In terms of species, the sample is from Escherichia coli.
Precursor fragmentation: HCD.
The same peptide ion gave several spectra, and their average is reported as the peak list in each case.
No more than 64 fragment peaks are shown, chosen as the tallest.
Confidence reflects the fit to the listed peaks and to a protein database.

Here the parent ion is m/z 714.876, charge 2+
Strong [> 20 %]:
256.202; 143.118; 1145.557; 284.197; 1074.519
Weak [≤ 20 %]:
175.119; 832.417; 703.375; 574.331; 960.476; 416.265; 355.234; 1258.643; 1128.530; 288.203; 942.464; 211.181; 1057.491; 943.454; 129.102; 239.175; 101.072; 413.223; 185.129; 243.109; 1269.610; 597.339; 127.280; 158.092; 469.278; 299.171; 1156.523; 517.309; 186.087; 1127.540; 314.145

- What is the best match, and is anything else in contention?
  #1 [Carbamidomethyl]-LLANQEEGTQIR (0.99)

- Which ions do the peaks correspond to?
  [(175.119, "y1"), (288.203, "y2"), (416.265, "y3"), (517.309, "y4"), (574.331, "y5"), (703.375, "y6"), (832.417, "y7"), (960.476, "y8"), (1074.519, "y9"), (1145.557, "y10"), (1258.643, "y11"), (284.197, "b2"), (355.234, "b3"), (469.278, "b4"), (597.339, "b5"), (158.092, "y1-NH3"), (942.464, "y8-H2O"), (943.454, "y8-NH3"), (1057.491, "y9-NH3"), (1127.540, "y10-H2O"), (1128.530, "y10-NH3"), (143.118, "a1"), (256.202, "a2"), (185.129, "internal-LA"), (186.087, "internal-AN"), (243.109, "internal-NQ"), (299.171, "internal-LAN"), (314.145, "internal-ANQ"), (101.072, "imm. Q")]

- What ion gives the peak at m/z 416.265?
  The peak at m/z 416.265 is assigned to y3, which represents the last 3 residues (QIR), charge 1+.

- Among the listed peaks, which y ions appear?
  y1, y2, y3, y4, y5, y6, y7, y8, y9, y10 and y11.

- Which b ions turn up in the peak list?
  b2, b3, b4 and b5.

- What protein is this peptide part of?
  Fe/S biogenesis protein NfuA (nfuA, P63020), residues 15 to 26.